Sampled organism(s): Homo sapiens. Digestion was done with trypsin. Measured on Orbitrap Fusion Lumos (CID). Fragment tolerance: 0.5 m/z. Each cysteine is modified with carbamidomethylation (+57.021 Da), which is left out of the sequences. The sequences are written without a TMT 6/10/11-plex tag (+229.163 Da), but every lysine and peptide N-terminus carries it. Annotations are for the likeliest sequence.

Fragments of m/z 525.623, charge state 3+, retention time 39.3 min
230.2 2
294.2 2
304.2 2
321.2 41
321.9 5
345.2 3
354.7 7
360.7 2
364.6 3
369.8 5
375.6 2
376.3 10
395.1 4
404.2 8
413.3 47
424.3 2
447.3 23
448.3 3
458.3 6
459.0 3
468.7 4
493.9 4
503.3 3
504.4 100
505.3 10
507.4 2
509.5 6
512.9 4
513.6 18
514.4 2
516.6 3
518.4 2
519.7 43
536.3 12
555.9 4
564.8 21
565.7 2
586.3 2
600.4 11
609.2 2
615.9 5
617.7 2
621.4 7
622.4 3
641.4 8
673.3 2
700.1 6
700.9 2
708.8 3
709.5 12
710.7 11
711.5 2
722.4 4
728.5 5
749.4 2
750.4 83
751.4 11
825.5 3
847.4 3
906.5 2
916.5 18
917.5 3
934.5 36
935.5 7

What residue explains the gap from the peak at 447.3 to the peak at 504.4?
Observed 57.1, residue mass 57.0, matched to glycine (G).

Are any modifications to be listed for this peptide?
No modifications to list.

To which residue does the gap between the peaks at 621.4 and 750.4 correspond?
The gap is 129.0, which matches glutamate (E), residue mass 129.0.

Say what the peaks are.
376.3 → y1 +K
447.3 → y2 +A
504.4 → y3 +G
641.4 → y4 +H
321.2 → y4^2
728.5 → y5 +S
825.5 → y6 +P
413.3 → y6^2
615.9 → y9^2 +LYE
345.2 → b1 +D
458.3 → b2 +L
621.4 → b3 +Y
750.4 → b4 +E
847.4 → b5 +P
424.3 → b5^2
934.5 → b6 +S
536.3 → b7^2 +H
564.8 → b8^2 +G
600.4 → b9^2 +A
916.5 → b6-H2O
519.7 → precursor-H2O^3
448.3 → y2 13C
505.3 → y3 13C
622.4 → b3 13C
751.4 → b4 13C
917.5 → b6-H2O 13C
935.5 → b6 13C

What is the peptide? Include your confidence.
#1 DLYEPSHGAK [0.99]

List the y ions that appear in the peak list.
y1, y2, y3, y4, y5, y6 and y9.